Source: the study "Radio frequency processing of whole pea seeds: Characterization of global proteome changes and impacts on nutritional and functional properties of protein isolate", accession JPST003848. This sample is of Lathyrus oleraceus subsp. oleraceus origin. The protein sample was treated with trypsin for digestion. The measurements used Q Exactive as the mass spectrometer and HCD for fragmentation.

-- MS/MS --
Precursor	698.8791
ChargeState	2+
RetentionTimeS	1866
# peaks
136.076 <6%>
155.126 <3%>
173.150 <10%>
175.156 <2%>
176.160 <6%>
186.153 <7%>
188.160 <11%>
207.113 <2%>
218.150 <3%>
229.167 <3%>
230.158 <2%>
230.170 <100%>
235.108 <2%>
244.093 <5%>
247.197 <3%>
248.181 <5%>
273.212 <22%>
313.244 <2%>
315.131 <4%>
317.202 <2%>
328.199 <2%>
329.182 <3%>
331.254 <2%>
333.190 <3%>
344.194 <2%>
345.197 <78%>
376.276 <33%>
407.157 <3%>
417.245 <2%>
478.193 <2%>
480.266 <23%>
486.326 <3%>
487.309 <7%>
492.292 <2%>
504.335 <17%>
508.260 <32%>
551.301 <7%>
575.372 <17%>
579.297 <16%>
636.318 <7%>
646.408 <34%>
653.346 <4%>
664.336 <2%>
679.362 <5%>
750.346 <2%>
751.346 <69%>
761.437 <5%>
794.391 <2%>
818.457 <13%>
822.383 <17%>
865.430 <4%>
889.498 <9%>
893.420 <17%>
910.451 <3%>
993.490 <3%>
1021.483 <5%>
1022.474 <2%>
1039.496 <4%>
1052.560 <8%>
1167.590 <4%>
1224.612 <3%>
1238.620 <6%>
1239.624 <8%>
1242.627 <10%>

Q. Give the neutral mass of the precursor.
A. Subtract 1.00728 from the m/z and multiply the result by 2: 1395.744 Da.

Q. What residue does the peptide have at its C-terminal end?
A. Lysine, K.

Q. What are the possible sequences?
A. (tmt)-DYAGDAAQK(tmt)
Est. probability: 0.99
Lower-ranked matches: none

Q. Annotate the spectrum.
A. 136.08 imm Y | 207.11 internal YA-CO | 230.17 cleaved tag | 235.11 internal YA | 244.09 internal AGD | 315.13 internal AGDA | 317.20 a1 | 345.20 b1 | 376.28 y1 | 407.16 internal YAGD | 480.27 a2 | 486.33 y2-H2O | 487.31 y2-NH3 | 504.34 y2 | 508.26 b2 | 551.30 a3 | 575.37 y3 | 579.30 b3 | 636.32 b4 | 646.41 y4 | 751.35 b5 | 761.44 y5 | 794.39 a6 | 818.46 y6 | 822.38 b6 | 865.43 a7 | 889.50 y7 | 893.42 b7 | 993.49 a8 | 1021.48 b8 | 1052.56 y8

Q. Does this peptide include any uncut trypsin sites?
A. Missed cleavages: none.

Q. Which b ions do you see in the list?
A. b1, b2, b3, b4, b5, b6, b7 and b8.